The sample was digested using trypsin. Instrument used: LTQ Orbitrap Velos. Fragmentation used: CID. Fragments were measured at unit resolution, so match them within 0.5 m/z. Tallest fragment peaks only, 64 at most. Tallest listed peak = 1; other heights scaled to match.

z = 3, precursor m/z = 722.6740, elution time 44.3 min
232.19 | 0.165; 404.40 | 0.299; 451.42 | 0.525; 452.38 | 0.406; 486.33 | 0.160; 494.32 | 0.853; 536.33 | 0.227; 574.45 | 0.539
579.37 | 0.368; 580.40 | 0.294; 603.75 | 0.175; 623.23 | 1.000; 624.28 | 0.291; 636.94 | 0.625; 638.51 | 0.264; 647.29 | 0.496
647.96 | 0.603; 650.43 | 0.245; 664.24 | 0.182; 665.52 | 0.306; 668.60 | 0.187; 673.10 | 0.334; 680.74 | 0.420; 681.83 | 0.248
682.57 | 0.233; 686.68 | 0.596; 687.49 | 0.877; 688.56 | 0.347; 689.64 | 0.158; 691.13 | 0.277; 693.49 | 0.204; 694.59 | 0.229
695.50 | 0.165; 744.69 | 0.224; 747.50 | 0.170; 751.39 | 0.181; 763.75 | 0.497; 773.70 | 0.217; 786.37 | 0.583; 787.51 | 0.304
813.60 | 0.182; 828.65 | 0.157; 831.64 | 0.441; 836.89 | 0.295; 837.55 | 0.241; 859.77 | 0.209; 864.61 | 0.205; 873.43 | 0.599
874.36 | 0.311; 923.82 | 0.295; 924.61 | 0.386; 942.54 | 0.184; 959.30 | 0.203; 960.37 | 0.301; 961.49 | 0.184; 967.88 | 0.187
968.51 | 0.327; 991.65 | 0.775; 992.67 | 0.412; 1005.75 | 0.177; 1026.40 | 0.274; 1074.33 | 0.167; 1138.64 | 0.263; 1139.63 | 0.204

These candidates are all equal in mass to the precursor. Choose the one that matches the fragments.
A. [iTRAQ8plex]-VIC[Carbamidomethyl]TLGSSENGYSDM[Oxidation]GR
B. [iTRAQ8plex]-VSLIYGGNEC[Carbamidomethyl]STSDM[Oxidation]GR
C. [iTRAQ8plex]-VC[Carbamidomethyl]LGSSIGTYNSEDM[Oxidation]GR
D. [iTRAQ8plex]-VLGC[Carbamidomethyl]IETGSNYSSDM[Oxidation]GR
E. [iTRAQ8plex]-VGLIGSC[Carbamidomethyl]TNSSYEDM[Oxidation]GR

Answer: E
How many b and y ions does each candidate match? 6 for A, 4 for B, 5 for C, 6 for D and 14 for E.

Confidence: confident, 99%
Identified fragments: 232.19: y2, 404.40: b1, 494.32: y4, 574.45: b3, 603.75: b9++, 623.23: y5, 624.28: y5 13C, 638.51: b10-H2O++, 647.29: b10++, 668.60: y11++, 687.49: b4, 688.56: b4 13C, 691.13: b11++, 744.69: b5, 786.37: y6, 787.51: y6 13C, 813.60: b6-H2O, 831.64: b6, 836.89: b13++, 873.43: y7, 874.36: y7 13C, 960.37: y8, 961.49: y8 13C, 967.88: b15++, 991.65: b7, 992.67: b7 13C